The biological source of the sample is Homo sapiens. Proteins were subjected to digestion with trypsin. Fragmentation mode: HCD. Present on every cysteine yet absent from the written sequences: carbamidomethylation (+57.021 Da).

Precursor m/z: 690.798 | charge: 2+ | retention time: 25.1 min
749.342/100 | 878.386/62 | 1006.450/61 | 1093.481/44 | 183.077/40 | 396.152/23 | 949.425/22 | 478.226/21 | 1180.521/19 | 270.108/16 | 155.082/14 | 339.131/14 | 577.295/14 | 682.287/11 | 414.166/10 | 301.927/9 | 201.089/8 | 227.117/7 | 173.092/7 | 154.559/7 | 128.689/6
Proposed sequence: (+42.01)-SASSGAEGDVSSER
Assignment confidence: 99%
PTMs: acetylation on the N-terminus; Molecular formula: C52H85N17O27; Monoisotopic mass: 1379.5801 Da; Backbone bonds with an ion: 8 of 13; Organism: Homo sapiens; Observed mass: 1379.581 Da
Peak identities:
749.342/100 (y7+) | 878.386/62 (y8+) | 1006.450/61 (y10+) | 1093.481/44 (y11+) | 183.077/40 (b2-H2O+) | 396.152/23 (n/a) | 949.425/22 (y9+) | 478.226/21 (y4+) | 1180.521/19 (y12+) | 270.108/16 (b3-H2O+) | 155.082/14 (n/a) | 339.131/14 (n/a) | 577.295/14 (y5+) | 682.287/11 (parent-NH3++) | 414.166/10 (b5-H2O+) | 301.927/9 (n/a) | 201.089/8 (b2+) | 227.117/7 (n/a) | 173.092/7 (a2+) | 154.559/7 (n/a) | 128.689/6 (n/a)